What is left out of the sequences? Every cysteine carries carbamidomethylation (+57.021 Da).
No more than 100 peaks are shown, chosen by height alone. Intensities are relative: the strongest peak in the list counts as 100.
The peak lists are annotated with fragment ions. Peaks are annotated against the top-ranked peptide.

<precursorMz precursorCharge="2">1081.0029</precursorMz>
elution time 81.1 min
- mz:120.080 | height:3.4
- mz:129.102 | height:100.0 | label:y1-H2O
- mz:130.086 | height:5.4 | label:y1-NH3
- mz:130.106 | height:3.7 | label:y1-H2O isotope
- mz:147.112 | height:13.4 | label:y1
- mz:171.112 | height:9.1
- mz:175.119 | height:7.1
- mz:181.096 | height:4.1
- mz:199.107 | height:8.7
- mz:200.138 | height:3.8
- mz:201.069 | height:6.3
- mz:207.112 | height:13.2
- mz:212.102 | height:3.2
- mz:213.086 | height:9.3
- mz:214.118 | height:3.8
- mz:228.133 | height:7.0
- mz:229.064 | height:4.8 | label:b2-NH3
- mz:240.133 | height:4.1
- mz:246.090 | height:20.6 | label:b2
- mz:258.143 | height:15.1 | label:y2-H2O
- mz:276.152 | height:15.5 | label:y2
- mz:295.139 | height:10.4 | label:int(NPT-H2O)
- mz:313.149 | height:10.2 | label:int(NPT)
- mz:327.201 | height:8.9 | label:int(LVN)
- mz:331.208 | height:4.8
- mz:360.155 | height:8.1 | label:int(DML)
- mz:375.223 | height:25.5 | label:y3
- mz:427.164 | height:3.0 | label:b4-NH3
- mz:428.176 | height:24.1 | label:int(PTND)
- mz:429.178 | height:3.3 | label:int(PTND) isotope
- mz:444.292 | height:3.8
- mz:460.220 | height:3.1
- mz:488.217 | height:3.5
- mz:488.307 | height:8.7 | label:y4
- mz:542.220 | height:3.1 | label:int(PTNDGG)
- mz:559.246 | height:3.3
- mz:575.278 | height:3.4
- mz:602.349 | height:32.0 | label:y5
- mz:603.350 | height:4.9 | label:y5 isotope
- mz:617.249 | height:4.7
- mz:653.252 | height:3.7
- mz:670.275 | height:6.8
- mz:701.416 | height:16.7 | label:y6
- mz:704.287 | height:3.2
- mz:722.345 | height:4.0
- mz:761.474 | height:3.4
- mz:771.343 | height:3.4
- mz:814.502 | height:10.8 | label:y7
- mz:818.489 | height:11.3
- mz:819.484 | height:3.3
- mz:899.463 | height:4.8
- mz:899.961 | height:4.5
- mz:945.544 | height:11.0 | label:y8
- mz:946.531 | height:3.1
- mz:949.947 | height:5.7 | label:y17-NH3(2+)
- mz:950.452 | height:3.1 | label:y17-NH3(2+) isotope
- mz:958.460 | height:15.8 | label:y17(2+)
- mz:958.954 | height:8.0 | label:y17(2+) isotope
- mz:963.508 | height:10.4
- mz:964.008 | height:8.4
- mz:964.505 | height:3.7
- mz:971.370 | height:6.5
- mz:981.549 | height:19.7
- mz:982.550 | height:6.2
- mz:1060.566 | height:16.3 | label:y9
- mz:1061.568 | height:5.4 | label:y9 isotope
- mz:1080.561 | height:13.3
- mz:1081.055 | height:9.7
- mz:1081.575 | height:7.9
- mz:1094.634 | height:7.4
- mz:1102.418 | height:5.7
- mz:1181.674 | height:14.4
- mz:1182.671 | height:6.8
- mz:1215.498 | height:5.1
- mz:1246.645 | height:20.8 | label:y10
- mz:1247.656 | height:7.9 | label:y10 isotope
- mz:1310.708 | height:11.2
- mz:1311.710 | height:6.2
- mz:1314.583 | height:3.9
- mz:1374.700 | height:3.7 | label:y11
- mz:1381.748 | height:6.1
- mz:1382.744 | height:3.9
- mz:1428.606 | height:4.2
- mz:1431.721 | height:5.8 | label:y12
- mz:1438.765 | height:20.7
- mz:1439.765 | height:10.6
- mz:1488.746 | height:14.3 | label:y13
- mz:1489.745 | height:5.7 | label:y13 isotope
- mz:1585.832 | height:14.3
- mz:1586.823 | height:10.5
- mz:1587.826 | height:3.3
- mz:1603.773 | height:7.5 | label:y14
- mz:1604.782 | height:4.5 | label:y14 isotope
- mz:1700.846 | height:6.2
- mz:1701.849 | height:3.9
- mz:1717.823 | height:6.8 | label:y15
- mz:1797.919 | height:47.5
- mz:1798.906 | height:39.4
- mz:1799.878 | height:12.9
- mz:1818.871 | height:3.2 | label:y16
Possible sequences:
1) MNPTNDGGQWDMLVNIVEK	99%
Cleavages seen: 17 of 18; Source protein: Bleomycin hydrolase (Blmh, Q8R016); Protein positions: 138-156; Organism: Mus musculus; Measured neutral mass: 2159.991 Da; Peptide ends: one end was not made by the enzyme; Order taken from the database: M1-N2

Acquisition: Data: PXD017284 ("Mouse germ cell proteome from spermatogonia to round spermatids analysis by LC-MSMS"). Sampled organism(s): Mus musculus. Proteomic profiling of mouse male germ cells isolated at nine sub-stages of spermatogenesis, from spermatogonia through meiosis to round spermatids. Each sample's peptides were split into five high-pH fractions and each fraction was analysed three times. Sample details: material: male germ cells; fraction: fraction 5. Digestion protease: trypsin. Mass spectrometer: Q Exactive HF. Fragmentation method: HCD.